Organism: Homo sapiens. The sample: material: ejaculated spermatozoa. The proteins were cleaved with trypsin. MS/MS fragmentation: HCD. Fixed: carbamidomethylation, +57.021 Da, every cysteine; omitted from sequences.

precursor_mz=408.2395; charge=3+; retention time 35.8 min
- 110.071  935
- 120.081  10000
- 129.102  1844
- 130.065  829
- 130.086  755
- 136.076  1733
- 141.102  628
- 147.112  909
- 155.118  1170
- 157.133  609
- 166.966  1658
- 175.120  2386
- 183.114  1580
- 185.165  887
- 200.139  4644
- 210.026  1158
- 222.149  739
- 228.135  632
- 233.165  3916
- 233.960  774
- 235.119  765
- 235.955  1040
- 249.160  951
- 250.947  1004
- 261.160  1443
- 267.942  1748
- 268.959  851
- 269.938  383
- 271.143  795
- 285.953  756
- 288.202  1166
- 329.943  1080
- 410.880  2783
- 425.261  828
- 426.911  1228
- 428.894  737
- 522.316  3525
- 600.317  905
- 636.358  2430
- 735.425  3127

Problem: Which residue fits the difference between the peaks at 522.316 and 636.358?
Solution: With a residue mass of 114.043, asparagine (N) matches the gap of 114.042.

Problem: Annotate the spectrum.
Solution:
175.12 y1 +R
288.20 y2 +L
425.26 y3 +H
522.32 y4 +P
636.36 y5 +N
735.43 y6 +V
228.14 b2 +NL
200.14 a2
233.17 internal-LF-CO
235.12 internal-PH
261.16 internal-LF
110.07 immonium H
120.08 immonium F

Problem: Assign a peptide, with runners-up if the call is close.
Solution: NLFIVNPHLR (confidence 99%)